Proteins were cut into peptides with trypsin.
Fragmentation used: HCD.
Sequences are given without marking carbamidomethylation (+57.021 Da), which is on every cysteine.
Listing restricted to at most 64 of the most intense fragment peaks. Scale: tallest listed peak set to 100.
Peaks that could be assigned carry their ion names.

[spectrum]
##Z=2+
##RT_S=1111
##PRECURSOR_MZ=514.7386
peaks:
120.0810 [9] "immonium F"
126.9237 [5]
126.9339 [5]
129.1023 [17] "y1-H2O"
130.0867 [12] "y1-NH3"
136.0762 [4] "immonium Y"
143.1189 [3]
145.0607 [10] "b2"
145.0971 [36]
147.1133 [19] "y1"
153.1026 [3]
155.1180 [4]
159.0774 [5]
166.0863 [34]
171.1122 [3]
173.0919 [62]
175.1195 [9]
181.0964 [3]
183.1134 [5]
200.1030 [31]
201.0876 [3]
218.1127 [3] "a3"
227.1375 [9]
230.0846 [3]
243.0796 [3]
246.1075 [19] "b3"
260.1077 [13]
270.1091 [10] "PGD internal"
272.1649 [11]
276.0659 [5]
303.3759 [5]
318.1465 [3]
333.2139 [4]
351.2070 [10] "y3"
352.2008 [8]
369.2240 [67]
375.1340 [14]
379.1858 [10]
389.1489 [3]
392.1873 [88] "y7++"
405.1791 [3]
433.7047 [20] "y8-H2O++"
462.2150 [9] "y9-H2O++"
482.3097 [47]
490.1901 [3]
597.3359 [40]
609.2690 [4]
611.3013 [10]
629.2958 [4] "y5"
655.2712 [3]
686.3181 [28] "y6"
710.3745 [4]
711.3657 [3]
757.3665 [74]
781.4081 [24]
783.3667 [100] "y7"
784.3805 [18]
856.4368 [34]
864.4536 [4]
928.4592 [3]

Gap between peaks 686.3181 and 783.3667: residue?
Gap of 97.0486 observed, consistent with residue mass 97.0528 for proline (P).

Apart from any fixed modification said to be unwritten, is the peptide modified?
Modifications to report: none.

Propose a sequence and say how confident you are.
1. SGTPGDYGFK (99%)
Apparently also in the isolation window: TAVCDIPPR [z=2] - b2 173.09, y1 175.12, y3 369.22, y4 482.31, y5 597.34, y6 757.37, y7 856.44